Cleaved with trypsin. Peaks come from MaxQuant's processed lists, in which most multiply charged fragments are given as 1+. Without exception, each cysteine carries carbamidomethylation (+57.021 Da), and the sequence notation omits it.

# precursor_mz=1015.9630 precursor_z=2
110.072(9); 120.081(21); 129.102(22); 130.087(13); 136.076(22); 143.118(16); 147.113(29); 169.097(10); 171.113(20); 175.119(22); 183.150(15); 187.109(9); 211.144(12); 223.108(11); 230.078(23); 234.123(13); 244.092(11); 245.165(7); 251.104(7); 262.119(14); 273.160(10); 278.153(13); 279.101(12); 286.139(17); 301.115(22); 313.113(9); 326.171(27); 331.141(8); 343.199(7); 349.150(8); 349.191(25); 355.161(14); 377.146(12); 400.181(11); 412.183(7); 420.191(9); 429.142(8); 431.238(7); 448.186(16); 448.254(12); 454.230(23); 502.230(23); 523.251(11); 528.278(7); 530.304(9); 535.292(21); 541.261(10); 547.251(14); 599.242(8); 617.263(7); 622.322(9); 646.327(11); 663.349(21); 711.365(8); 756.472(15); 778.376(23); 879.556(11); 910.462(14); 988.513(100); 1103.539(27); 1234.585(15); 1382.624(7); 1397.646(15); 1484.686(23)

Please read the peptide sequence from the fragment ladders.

The precursor's neutral mass is 2029.911 Da, given m/z 1015.9630 and charge 2+.

y-ion ladder, read starting at the C-terminus, from H2O plus a proton (19.018):
y1 147.113: +128.095 = K
y2 278.153: +131.040 = M
y3 349.191: +71.038 = A
y5 535.292: +186.101 = maybe S + V; order not shown
y6 663.349: +128.057 = Q
y7 778.376: +115.027 = D
y9 988.513: +210.137 = maybe L/I + P; order not shown
y10 1103.539: +115.026 = D
y11 1234.585: +131.046 = M
y12 1397.646: +163.061 = Y
y13 1484.686: +87.040 = S
From the end of the y ladder to the whole peptide (MH+): 546.23 = residues left unassigned

Beginning at a proton (1.007), read the b ions from the N-terminus:
b2 171.113: +170.106 = maybe A + V, or G + L/I; order not shown
b3 286.139: +115.026 = D
b4 400.181: +114.042 = N
b5 547.251: +147.070 = F

That gives (170.106 Da)DNFSYMD(210.137 Da)DQ(186.101 Da)AMK; these steps do not settle the rest.

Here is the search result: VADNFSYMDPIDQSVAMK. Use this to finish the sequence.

VA accounts for the 170.106 gap (calc. 170.106).
PI accounts for the 210.137 gap (calc. 210.137).
SV accounts for the 186.101 gap (calc. 186.100).
Peptide mass: 2029.913 Da (calculated).

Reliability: 99%
Fragment assignments:
ion	m/z
F immonium	120.08
y1-H2O	129.10
y1-NH3	130.09
Y immonium	136.08
a2	143.12
y1	147.11
internal-SV-H2O	169.10
b2	171.11
internal-PI-CO	183.15
internal-SV	187.11
internal-PI	211.14
internal-SY-CO	223.11
internal-DN	230.08
internal-NF-CO	234.12
internal-DQ	244.09
internal-SY	251.10
internal-NF	262.12
y2	278.15
b3	286.14
internal-ADN	301.12
internal-DPI	326.17
internal-NFS-H2O	331.14
internal-NFS	349.15
y3	349.19
internal-DNF	377.15
b4	400.18
internal-ADNF	448.19
internal-PIDQ	454.23
y5	535.29
internal-PIDQS	541.26
b5	547.25
b6-NH3	617.26
y6-NH3	646.33
y6	663.35
y7	778.38
y9	988.51
y10	1103.54
y11	1234.59
y12	1397.65
y13	1484.69